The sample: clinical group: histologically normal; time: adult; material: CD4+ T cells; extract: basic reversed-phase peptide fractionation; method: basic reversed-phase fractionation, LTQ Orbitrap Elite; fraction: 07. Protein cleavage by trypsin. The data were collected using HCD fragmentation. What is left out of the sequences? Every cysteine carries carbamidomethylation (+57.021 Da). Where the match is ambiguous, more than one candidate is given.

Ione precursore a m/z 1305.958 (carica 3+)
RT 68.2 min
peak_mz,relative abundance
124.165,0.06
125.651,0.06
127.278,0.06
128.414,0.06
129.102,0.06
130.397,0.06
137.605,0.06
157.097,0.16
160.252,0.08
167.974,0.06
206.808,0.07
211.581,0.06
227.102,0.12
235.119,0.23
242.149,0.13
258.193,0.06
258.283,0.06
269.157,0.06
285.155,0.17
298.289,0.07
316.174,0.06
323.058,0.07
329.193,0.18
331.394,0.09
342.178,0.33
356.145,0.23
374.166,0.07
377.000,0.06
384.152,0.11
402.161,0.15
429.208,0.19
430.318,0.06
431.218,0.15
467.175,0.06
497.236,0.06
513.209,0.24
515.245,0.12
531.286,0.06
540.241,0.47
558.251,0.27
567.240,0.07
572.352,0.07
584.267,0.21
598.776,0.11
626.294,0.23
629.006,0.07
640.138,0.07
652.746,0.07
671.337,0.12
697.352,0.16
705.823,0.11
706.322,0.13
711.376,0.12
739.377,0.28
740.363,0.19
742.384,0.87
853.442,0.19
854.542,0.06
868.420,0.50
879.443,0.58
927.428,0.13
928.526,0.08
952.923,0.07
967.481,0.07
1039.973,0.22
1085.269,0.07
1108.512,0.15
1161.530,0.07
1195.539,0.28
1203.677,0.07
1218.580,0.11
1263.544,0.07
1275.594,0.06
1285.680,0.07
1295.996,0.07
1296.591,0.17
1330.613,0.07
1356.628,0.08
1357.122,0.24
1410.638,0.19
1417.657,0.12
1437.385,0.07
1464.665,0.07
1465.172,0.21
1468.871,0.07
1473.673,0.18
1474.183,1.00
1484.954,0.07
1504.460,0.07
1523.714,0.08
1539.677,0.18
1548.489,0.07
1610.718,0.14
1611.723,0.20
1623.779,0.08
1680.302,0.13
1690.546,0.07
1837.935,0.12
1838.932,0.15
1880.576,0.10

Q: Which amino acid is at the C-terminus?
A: Residue: arginine (R).

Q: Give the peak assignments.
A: 329.193 (y3); 742.384 (y7); 879.443 (y8); 1108.512 (y11); 1195.539 (y12); 1296.591 (y13); 1410.638 (y14); 705.823 (y14²⁺); 1539.677 (y15); 1610.718 (y16); 1039.973 (y20²⁺); 1356.628 (y25²⁺); 1473.673 (y27²⁺); 157.097 (b1); 285.155 (b2); 342.178 (b3); 429.208 (b4); 558.251 (b5); 671.337 (b6); 1837.935 (b16); 431.218 (y8-H2O²⁺); 1464.665 (y27-H2O²⁺); 1465.172 (y27-NH3²⁺); 540.241 (b5-H2O); 740.363 (b7-H2O); 853.442 (b8-H2O); 129.102 (a1); 227.102 (EP internal); 235.119 (PH internal); 356.145 (EPE internal); 374.166 (STQG internal); 402.161 (QGSE internal); 513.209 (PHYD internal); 626.294 (PHYDI internal); 739.377 (PHYDIL internal); 706.322 (y14²⁺+i); 1357.122 (y25²⁺+i); 1611.723 (y16+i); 1838.932 (b16+i)

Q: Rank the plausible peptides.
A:
1) (+43.01)-LQGSELSLVPHYDILEPEELAENTSGGDHPSTQGPR: 0.99

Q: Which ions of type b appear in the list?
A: b1, b2, b3, b4, b5, b6 and b16.

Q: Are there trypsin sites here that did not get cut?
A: Count: 0.

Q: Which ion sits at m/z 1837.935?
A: m/z 1837.935 is identified as b16, representing the first 16 residues (LQGSELSLVPHYDILE), charge 1+.

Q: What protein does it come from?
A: Protein mono-ADP-ribosyltransferase PARP10 (PARP10, Q53GL7), residues 236 to 271.